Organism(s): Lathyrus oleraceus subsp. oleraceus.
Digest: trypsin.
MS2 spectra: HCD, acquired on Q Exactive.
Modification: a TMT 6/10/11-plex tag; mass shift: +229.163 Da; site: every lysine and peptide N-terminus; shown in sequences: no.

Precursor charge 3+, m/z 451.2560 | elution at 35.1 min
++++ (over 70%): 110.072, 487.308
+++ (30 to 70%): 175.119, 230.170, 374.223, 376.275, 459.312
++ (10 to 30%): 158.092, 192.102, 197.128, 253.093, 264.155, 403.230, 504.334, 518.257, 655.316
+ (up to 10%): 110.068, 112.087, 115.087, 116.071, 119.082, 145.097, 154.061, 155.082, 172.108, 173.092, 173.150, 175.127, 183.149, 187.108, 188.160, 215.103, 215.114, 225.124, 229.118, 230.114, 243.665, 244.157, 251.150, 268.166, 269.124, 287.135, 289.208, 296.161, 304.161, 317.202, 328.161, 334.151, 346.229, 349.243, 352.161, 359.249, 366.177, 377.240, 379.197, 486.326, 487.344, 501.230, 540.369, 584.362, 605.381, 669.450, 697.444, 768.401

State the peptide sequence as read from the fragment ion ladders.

The neutral mass of the precursor (m/z 451.2560, 3+) is 1350.746 Da.

From the C-terminus, the y series, with water plus one proton (19.018) as its origin:
y1 175.119: +156.101 = R
y2 304.161: +129.042 = E
y3 403.230: +99.069 = V
y4 518.257: +115.027 = D
y5 655.316: +137.059 = H
y6 768.401: +113.085 = L/I
What is left from the last y ion to MH+: 583.35 = a gap, not read here

b series | from N-terminus | start H+ (1.007):
b1 317.202: +316.195 = S with the terminal +229.16
b2 374.223: +57.021 = G
b3 487.308: +113.085 = L/I
b4 584.362: +97.054 = P
b5 697.444: +113.082 = L/I

The peptide comes out as SGLPLHDVER, calculated mass 1350.746 Da. The masses do not tell L from I, so that choice is not read from the ladders.

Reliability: secure, 99%
Fragment ions: 110.072 is imm(H) | 112.087 is imm(R-17) | 158.092 is y1-17 | 175.119 is y1 | 187.108 is DV-28 internal | 215.103 is DV internal | 229.118 is VE internal | 230.170 is cleaved tag | 251.150 is LH internal | 253.093 is HD internal | 268.166 is GLP internal | 287.135 is y2-17 | 289.208 is a1 | 304.161 is y2 | 317.202 is b1 | 328.161 is y5^2 | 346.229 is a2 | 352.161 is HDV internal | 366.177 is LHD internal | 374.223 is b2 | 403.230 is y3 | 459.312 is a3 | 487.308 is b3 | 501.230 is y4-17 | 518.257 is y4 | 584.362 is b4 | 655.316 is y5 | 669.450 is a5 | 697.444 is b5 | 768.401 is y6